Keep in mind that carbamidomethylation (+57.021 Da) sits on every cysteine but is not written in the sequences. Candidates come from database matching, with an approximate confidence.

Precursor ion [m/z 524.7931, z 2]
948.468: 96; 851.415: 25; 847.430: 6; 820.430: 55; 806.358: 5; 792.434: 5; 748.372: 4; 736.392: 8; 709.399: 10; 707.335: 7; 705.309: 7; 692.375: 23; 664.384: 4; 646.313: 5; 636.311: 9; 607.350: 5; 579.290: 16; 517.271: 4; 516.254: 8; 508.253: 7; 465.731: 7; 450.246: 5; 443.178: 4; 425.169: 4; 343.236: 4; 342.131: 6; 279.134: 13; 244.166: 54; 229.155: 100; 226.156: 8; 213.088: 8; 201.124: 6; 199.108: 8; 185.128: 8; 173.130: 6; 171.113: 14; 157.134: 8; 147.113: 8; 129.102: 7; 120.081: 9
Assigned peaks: y2 (229.155); y6 (736.392); b2 (185.128); b5 (450.246); b6 (579.290); b7 (692.375); b8 (820.430); y8-NH3 (847.430); a2 (157.134); a8 (792.434); int. HELQ (508.253)
Rank 1: LAAGHELQPL (prob. 0.99)
Mods: none
Chemical formula: C47H77N13O14
Matched intensity: 40%
Backbone bonds with an ion: 6 of 9
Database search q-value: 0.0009
Protein match: Gap junction alpha-1 protein (GJA1, P17302)
Location: 347-356
Species: Homo sapiens
Measured neutral mass: 1047.572 Da
Termini: one end was not made by the enzyme
Order taken from the database: L1-A2, A3-G4, P9-L10

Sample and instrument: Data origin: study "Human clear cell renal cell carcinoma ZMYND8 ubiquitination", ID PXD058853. Sample from Homo sapiens. Protein digestion was performed with trypsin. Instrument = LTQ Orbitrap Elite. Fragments with a clear isotope pattern were recalculated as singly charged ions.